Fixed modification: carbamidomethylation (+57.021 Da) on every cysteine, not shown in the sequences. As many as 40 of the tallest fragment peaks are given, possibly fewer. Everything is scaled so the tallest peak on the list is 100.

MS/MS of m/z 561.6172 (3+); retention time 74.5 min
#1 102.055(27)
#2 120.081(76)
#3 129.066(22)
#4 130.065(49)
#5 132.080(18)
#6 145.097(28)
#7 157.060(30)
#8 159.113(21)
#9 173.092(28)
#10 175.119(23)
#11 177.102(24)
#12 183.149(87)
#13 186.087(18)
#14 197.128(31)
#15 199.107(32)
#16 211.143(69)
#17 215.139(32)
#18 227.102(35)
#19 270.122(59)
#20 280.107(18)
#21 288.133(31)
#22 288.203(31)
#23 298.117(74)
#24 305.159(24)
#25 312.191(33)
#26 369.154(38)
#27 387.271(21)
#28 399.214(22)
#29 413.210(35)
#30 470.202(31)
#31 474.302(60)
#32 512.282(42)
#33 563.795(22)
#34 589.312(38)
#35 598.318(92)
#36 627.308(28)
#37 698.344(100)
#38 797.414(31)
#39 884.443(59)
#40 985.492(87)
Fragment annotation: 413.210 is y3, 512.282 is y4, 627.308 is y5, 797.414 is y7, 399.214 is y7^2+, 884.443 is y8, 598.318 is y11^2+, 698.344 is b6, 985.492 is b9, 589.312 is y11-H2O^2+, 298.117 is b2-H2O, 369.154 is b3-H2O, 470.202 is b4-H2O, 102.055 is a1, 288.133 is a2, 145.097 is internal AT-CO, 173.092 is internal AT, 183.149 is internal PL-CO, 197.128 is internal LT-H2O, 199.107 is internal TP, 211.143 is internal PL, 215.139 is internal LT, 312.191 is internal TPL
Ranked matches: {"EWATPLTSVADVHEK": "near certain"}
Molecular formula: C75H115N19O25
Theoretical neutral mass: 1681.8312 Da
Error: -0.8 ppm
Share of listed intensity explained: 66%
Source protein: methylenetetrahydrofolate reductase (NADH) (AXG93_544s1010, A0A176VGK9)
Position in protein: 383-397
Protein's organism: Marchantia polymorpha
Order not shown by the fragments: E1-T4, P5-L6, H13-K15

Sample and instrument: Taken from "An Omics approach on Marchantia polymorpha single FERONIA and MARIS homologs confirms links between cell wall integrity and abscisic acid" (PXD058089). Sample origin: Marchantia polymorpha. Conditions of this sample: run type: fraction series; material: thallus with rhizoids; pooled conditions: Tak-1, Tak-2, Mpfer-1, Mpmri-1; extract: strong cation exchange fractionation; fraction: SCX fraction 8. enzyme=trypsin. These are HCD spectra acquired on Q Exactive Plus.